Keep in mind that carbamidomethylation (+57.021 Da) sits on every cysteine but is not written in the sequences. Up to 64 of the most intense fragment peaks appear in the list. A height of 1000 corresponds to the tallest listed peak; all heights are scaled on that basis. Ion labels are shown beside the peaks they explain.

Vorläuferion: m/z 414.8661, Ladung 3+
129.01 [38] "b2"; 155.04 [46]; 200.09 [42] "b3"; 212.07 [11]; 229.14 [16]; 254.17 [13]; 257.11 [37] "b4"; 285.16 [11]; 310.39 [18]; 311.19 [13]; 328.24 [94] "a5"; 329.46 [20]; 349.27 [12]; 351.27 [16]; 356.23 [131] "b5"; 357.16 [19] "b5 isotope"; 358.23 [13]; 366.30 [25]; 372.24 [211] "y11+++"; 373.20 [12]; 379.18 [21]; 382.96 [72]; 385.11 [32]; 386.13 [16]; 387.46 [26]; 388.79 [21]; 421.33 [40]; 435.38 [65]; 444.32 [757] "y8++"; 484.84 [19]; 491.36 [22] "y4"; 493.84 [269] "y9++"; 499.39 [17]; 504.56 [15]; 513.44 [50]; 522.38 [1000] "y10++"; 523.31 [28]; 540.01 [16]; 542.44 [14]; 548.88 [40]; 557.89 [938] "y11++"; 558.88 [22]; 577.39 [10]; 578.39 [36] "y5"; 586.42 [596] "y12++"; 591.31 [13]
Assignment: AGAGVGS(fo)HSSTQR (0.65); alternatively AGAGVGSHS(fo)STQR (0.20); alternatively something unlisted (0.15)
Same sequence; the site is what is uncertain.
Precursor neutral mass: 1241.576 Da

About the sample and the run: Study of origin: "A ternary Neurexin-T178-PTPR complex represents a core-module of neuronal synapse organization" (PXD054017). The study's record names Mus musculus and Rattus norvegicus. Recorded for this sample: material: brain membrane fraction; treatment: affinity purification with anti-NRX1-3; method: Orbitrap Elite, CID top10. Proteolysis was carried out with trypsin. Fragmentation type: CID. Low-resolution MS/MS; allow 0.5 m/z on fragment masses.